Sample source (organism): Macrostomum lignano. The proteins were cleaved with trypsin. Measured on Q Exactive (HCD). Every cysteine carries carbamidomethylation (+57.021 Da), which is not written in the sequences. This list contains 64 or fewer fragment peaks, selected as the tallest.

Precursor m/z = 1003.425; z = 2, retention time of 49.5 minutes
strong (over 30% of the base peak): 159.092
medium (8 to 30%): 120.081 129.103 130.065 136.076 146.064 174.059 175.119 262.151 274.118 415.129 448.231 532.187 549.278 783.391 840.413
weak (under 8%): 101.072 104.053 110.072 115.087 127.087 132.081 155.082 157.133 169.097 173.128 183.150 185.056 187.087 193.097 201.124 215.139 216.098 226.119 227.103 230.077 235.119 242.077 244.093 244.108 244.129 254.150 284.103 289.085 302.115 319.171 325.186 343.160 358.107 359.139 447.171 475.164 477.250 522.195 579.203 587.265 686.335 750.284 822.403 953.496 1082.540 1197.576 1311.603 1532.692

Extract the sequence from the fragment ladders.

With m/z 1003.425 and charge 2+, the precursor has a neutral mass of 2004.835 Da.

Starting from water plus a proton (19.018), the y series reads from the C-terminus:
y1 175.119: +156.101 = R
y2 262.151: +87.032 = S
y3 448.231: +186.080 = W
y4 549.278: +101.047 = T
y5 686.335: +137.057 = H
y6 783.391: +97.056 = P
y7 840.413: +57.022 = G
y8 953.496: +113.083 = L/I
y9 1082.540: +129.044 = E
y11 1311.603: +229.063 = a gap that could be D + N
Whole peptide (MH+) minus the last y ion: 694.24 = a gap, not read here

The b-ion series, read from the N-terminus, with a start of 1.007 (one proton):
b1 174.059: +173.052 = M with the terminal +42.01
b2 289.085: +115.026 = D
b3 475.164: +186.079 = W
b4 532.187: +57.023 = G

b 532.187 plus y 1311.603 differs from the neutral mass plus two protons by 163.06 = Y

Reading, N- to C-terminus: [Acetyl]-MDWGY(229.063 Da)ELGPHTWSR (unresolved stretches are given as masses). Leu and Ile weigh the same, so both are written L.

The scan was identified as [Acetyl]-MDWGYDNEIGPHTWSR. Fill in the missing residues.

229.063 = DN (calculated 229.070)
Its calculated mass is 2004.842 Da, and the precursor gives 2004.835.

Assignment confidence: confident
Ion assignments: M immonium 104.053 | H immonium 110.072 | int. GP-CO 127.087 | Y immonium 136.076 | a1 146.064 | int. GP 155.082 | W immonium 159.092 | b1 174.059 | y1 175.119 | int. NE-CO 216.098 | int. DN 230.077 | int. PH 235.119 | int. NE 244.093 | int. WG 244.108 | y2 262.151 | int. WS 274.118 | b2 289.085 | int. DW 302.115 | int. DWG 359.139 | a3 447.171 | y3 448.231 | b3 475.164 | y8 2+ 477.250 | b4 532.187 | y4 549.278 | y5 686.335 | y6 783.391 | y7-H2O 822.403 | y7 840.413 | y8 953.496 | y9 1082.540 | y11 1311.603